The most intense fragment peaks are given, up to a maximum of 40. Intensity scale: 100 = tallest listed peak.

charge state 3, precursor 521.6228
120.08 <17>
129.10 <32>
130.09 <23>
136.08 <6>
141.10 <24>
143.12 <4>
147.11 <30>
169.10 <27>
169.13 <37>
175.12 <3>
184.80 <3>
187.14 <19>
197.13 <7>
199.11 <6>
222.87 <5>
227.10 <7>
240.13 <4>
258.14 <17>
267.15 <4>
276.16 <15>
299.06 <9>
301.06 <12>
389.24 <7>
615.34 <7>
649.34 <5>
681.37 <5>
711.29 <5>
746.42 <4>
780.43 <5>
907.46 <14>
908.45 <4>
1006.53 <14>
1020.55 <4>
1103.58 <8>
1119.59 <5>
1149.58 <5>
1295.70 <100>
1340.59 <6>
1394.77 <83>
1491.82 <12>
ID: APVGERPQLPEIEK (99%)
Modified residues: none | Molecular formula: C69H115N19O22 | Matched intensity: 73% | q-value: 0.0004 | Neutral mass: 1561.847 Da | Stretches of unproven order: G4-L9, P10-E11
Peak assignments:
y1-H2O	129.10
y1-NH3	130.09
a2	141.10
y1	147.11
b2	169.10
PV-CO internal	169.13
PV internal	197.13
PE-CO internal	199.11
PE internal	227.10
y2-H2O	258.14
y2	276.16
y3	389.24
y5	615.34
y13++	746.42
y11	1295.70
y12	1394.77
y13	1491.82

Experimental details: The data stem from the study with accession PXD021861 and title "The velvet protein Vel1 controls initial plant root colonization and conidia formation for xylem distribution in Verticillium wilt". Sampled organism(s): Verticillium dahliae JR2. Mycelium grown 72 h in potato dextrose medium; lysate GFP-Trap pull-down, glycine elution, chloroform-methanol precipitation, RapiGest, trypsin digestion, StageTip cleanup; nanoLC on PepMap C18 50 cm column, Q Exactive HF, HCD, label-free quantification. The proteins had been digested by trypsin. Acquisition instrument: Q Exactive HF. These are deconvoluted peaks, so an ion of higher charge, the precursor included, can appear at its 1+ m/z.